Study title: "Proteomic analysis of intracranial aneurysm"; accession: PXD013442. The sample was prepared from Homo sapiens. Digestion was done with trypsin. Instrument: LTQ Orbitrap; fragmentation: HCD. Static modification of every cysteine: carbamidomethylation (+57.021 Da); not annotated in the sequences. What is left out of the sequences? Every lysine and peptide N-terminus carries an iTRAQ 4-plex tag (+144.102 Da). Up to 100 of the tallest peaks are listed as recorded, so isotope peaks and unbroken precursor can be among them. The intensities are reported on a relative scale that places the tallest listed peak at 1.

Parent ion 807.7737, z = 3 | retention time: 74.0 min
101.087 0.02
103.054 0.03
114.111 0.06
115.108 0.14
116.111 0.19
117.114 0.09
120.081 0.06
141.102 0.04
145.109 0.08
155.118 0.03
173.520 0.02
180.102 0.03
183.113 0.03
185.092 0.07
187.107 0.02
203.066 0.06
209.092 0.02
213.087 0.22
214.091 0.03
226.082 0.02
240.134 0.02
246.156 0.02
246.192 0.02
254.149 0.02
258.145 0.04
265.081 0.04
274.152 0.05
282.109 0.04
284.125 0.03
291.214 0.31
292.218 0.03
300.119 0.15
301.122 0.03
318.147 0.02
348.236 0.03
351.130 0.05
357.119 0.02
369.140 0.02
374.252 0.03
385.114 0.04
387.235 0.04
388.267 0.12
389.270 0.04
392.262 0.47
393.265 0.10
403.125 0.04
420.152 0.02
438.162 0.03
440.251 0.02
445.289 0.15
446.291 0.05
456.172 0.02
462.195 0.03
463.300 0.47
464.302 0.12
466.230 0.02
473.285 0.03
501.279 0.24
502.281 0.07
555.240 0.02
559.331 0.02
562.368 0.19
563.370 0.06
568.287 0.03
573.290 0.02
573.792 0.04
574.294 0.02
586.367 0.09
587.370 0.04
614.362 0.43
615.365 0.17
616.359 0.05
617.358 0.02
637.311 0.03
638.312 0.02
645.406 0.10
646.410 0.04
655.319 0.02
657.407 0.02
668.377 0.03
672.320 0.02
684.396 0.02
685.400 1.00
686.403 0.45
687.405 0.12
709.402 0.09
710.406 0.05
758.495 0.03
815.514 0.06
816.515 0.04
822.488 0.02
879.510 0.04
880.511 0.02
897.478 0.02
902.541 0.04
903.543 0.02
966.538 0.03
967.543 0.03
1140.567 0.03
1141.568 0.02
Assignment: EINLAPDSSSVVVSGLM(ox)VATK (prob. 0.99)
Modified residues: oxidation on M17 | Calculated mass: 2420.3076 Da | Bond coverage: 14 of 20 | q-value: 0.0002 | Protein's organism: Homo sapiens | Measured neutral mass: 2420.299 Da | Order taken from the database: P6-D7, S8-V13
What each peak is:
- 114.111: reporter
- 115.108: reporter
- 116.111: reporter
- 117.114: reporter
- 145.109: cleaved tag
- 185.092: internal-PD-CO
- 187.107: internal-SV
- 203.066: internal-DS
- 213.087: internal-PD
- 214.091: internal-PD iso1
- 240.134: internal-SGL-H2O
- 246.156: a1
- 258.145: internal-SGL
- 274.152: b1
- 282.109: internal-PDS-H2O
- 284.125: internal-APD
- 291.214: y1
- 292.218: y1 iso1
- 300.119: internal-PDS
- 301.122: internal-PDS iso1
- 318.147: internal-GLM(ox)
- 374.252: y2-H2O
- 387.235: b2
- 392.262: y2
- 393.265: y2 iso1
- 445.289: y3-H2O
- 446.291: y3-H2O iso1
- 463.300: y3
- 464.302: y3 iso1
- 473.285: a3
- 501.279: b3
- 502.281: b3 iso1
- 562.368: y4
- 563.370: y4 iso1
- 586.367: a4
- 587.370: a4 iso1
- 614.362: b4
- 615.365: b4 iso1
- 645.406: y5-CH4SO
- 646.410: y5-CH4SO iso1
- 657.407: a5
- 668.377: b5-NH3
- 685.400: b5
- 686.403: b5 iso1
- 687.405: b5 iso2
- 709.402: y5
- 710.406: y5 iso1
- 815.514: y7-CH4SO
- 816.515: y7-CH4SO iso1
- 822.488: y6
- 879.510: y7
- 880.511: y7 iso1
- 897.478: b7
- 902.541: y8-CH4SO
- 903.543: y8-CH4SO iso1
- 966.538: y8
- 967.543: y8 iso1
- 1140.567: b10-H2O
- 1141.568: b10-H2O iso1